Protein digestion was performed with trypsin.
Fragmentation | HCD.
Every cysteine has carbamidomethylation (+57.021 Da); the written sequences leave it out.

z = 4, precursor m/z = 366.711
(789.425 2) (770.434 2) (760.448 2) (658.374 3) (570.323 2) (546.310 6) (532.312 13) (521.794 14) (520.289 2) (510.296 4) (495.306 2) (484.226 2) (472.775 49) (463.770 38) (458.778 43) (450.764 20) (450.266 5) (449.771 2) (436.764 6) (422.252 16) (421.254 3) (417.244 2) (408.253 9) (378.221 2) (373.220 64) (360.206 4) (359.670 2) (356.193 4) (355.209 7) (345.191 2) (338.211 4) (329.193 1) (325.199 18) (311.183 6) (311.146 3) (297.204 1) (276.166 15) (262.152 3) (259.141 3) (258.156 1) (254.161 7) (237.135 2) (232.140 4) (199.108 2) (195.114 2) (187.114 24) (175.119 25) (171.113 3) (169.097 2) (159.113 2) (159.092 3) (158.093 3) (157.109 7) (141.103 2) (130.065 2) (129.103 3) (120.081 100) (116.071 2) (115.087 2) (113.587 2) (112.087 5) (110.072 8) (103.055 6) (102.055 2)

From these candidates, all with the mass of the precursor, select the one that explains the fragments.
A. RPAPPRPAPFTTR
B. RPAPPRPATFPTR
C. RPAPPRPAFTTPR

RPAPPRPATFPTR, choice B. Matched b and y ion counts: 10 for A, 14 for B and 12 for C.

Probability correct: 0.99
Identified fragments:
* 175.119 = y1
* 276.166 = y2
* 373.220 = y3
* 187.114 = y3++
* 520.289 = y4
* 789.425 = y7
* 521.794 = y9++
* 570.323 = y10++
* 254.161 = b2
* 325.199 = b3
* 422.252 = b4
* 258.156 = b7+++
* 472.775 = b9++
* 546.310 = b10++
* 157.109 = y1-H2O
* 158.093 = y1-NH3
* 259.141 = y2-NH3
* 355.209 = y3-H2O
* 356.193 = y3-NH3
* 237.135 = b2-NH3
* 658.374 = b6-NH3
* 378.221 = b7-NH3++
* 463.770 = b9-H2O++
* 297.204 = a3
* 141.103 = int. PA-CO
* 169.097 = int. PA
* 171.113 = int. PT-CO
* 195.114 = int. PP
* 199.108 = int. PT
* 112.087 = imm(R-NH3)
* 120.081 = imm(F)